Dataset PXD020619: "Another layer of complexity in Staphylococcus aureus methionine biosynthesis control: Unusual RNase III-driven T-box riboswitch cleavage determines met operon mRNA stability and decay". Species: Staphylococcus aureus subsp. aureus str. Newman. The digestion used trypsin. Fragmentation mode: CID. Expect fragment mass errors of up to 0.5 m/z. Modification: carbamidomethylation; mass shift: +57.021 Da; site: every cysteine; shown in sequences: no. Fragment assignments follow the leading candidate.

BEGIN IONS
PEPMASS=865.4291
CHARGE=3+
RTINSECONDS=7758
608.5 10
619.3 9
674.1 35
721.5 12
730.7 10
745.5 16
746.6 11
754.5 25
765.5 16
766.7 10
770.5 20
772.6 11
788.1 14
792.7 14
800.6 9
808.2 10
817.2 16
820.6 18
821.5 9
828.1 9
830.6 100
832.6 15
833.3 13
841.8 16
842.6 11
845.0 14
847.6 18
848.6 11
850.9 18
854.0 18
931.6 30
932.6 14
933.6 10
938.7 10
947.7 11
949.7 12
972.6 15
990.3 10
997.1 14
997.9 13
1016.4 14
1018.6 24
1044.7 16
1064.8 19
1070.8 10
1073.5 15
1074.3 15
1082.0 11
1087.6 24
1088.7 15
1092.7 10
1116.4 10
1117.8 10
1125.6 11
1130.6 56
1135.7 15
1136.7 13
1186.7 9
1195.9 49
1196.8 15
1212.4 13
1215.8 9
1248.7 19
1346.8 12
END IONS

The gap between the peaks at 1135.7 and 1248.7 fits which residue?
The peaks are 113.0 apart, matching leucine or isoleucine (L/I) with residue mass 113.1.

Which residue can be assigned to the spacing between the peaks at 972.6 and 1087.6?
Gap of 115.0 observed, consistent with residue mass 115.0 for aspartate (D).

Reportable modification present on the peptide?
None to report.

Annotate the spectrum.
y8 = 949.7, y10 = 1135.7, y11 = 1248.7, y13(2+) = 754.5, y17(2+) = 997.1, b9 = 972.6, b10 = 1087.6, b11 = 1215.8, b11(2+) = 608.5, b12 = 1346.8, b12(2+) = 674.1, b18(2+) = 1016.4, b21(2+) = 1195.9, y8-H2O = 931.6, y9 or b19-H2O(2+) = 1064.8, y8-H2O isotope = 932.6, b10 isotope = 1088.7, y10 isotope = 1136.7

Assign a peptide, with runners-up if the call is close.
ATDNSIKEIDQMIADKEKDIMSV
Probability correct: 99%

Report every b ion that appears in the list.
b9, b10, b11, b12, b18 and b21.

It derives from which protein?
Ribosome-recycling factor (frr, A6QGF9), residues 162 to 184.

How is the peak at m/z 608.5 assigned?
m/z 608.5 is due to b11(2+), that is, the first 11 residues (ATDNSIKEIDQ), charge 2+.